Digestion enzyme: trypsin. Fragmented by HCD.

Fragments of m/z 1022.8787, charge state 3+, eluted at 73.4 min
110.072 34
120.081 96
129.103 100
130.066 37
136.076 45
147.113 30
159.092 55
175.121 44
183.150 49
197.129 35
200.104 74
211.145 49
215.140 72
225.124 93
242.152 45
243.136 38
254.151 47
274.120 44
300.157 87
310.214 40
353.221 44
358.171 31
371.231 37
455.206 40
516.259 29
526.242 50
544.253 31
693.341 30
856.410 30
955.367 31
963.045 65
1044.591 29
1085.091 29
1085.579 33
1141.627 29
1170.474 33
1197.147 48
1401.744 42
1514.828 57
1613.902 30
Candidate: AAGASWIQLDEPTLVLDLEAHKLEAFTK, probability 90%
Modifications: none | Calculated monoisotopic mass: 3065.6074 Da | Error: +2.3 ppm | Stretches of unproven order: A1-G3, A4-S5, I7-Q8, L9-E11, P12-L14, D17-E19, A20-T27
Explained peaks:
y1	147.113
y9	1044.591
y12	1401.744
y13	1514.828
y14	1613.902
y17^2	963.045
y20^2	1141.627
b3	200.104
b5	358.171
b6	544.253
y1-18	129.103
y4-17^2	225.124
y21-17^2	1197.147
b6-18	526.242
a6	516.259
internal TL-18	197.129
internal TL	215.140
internal IQ	242.152
internal LE	243.136
internal SW	274.120
internal KLE-18	353.221
internal KLE	371.231
H immonium	110.072
F immonium	120.081
W immonium	159.092